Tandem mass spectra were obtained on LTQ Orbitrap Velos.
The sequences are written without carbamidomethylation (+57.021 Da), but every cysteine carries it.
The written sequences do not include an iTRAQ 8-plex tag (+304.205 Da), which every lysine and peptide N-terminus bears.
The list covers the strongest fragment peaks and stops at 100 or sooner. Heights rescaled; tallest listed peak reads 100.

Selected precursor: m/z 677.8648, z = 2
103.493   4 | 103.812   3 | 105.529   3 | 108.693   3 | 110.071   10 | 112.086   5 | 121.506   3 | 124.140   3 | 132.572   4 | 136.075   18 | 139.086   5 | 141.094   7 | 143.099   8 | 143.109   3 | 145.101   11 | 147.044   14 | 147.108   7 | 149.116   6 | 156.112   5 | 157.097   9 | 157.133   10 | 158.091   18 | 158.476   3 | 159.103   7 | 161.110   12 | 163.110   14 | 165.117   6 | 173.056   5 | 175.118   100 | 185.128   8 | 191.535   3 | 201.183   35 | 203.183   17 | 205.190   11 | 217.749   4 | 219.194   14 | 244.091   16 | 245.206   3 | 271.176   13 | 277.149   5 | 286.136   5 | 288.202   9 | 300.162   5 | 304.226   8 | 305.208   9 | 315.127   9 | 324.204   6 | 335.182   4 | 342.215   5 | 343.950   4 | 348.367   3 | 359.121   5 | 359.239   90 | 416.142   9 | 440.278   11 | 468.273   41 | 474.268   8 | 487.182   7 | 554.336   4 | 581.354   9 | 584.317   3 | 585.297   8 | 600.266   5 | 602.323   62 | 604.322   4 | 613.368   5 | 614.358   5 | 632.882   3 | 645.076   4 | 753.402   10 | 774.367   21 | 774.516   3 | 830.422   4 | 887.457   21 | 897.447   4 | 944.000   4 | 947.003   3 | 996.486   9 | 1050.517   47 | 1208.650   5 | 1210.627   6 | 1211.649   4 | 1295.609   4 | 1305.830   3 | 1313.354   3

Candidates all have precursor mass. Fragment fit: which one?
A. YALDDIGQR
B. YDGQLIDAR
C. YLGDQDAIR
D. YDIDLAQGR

Select C (YLGDQDAIR).

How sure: almost certain, 99%
Assigned peaks:
- 112.086: Imm-R-NH3
- 136.075: Imm-Y
- 157.133: int. AI-CO
- 158.091: y1-NH3
- 173.056: int. GD
- 175.118: y1
- 185.128: int. AI
- 244.091: int. DQ
- 271.176: y2-NH3
- 286.136: int. LGD
- 288.202: y2
- 305.208: cleaved tag
- 315.127: int. QDA
- 342.215: y3-NH3
- 359.121: int. DQD
- 359.239: y3
- 416.142: int. GDQD
- 440.278: a1
- 468.273: b1
- 474.268: y4
- 581.354: b2
- 584.317: y5-H2O
- 585.297: y5-NH3
- 602.323: y5
- 753.402: b4
- 774.367: y7
- 887.457: y8
- 996.486: b6
- 1050.517: b7-NH3